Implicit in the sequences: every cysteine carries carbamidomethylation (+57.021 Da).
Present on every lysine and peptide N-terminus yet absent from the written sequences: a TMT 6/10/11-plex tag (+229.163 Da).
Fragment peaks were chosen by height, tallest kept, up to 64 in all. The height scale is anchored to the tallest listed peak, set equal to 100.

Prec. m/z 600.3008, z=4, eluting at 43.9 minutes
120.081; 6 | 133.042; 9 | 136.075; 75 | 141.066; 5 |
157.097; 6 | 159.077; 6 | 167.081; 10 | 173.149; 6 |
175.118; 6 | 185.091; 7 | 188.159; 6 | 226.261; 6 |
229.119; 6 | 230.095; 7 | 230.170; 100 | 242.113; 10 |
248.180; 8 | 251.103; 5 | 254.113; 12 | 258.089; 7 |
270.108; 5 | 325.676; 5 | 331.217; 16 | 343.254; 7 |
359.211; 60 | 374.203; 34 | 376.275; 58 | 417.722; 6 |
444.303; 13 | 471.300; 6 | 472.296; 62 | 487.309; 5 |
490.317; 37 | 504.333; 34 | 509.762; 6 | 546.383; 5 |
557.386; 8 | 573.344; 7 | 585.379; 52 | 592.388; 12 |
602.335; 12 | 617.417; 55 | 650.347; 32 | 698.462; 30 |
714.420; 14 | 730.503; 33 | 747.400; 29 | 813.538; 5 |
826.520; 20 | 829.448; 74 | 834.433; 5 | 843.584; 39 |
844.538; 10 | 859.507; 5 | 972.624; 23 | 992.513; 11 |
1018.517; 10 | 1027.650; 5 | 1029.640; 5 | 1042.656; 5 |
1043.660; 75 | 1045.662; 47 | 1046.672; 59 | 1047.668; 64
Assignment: EIEIDYTGTEPSSPCNK [very high, 98%]
Mods: only the fixed ones; Chemical formula: C97[13C]8H166N22[15N]2O37S; Theoretical neutral mass: 2397.1776 Da; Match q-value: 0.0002; Protein's organism: Homo sapiens; Observed mass: 2397.174 Da; Order not fixed by the main ion series: E3-I4, T7-E10, P11-S12
Ions assigned: 133.042: imm(C(cam)), 136.075: imm(Y), 230.170: cleaved tag, 325.676: y3++, 331.217: a1+, 359.211: b1+, 374.203: y4++, 376.275: y1+, 417.722: y5++, 444.303: a2+, 472.296: b2+, 490.317: y2+, 509.762: y7++, 573.344: a3+, 650.347: y3+, 714.420: b4+, 747.400: y4+, 829.448: b5+, 834.433: y5+, 992.513: b6+, 1018.517: y7+

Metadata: This sample is of Homo sapiens origin. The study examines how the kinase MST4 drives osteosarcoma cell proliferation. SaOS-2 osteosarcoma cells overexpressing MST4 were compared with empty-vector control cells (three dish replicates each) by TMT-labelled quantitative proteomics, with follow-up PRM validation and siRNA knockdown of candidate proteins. The sample: strain: SaOS-2; material: osteosarcoma cells; tmt mix: MST4 overexpression and empty vector control, three replicates each. Proteolytic enzyme: trypsin. Acquired on Orbitrap Fusion with HCD.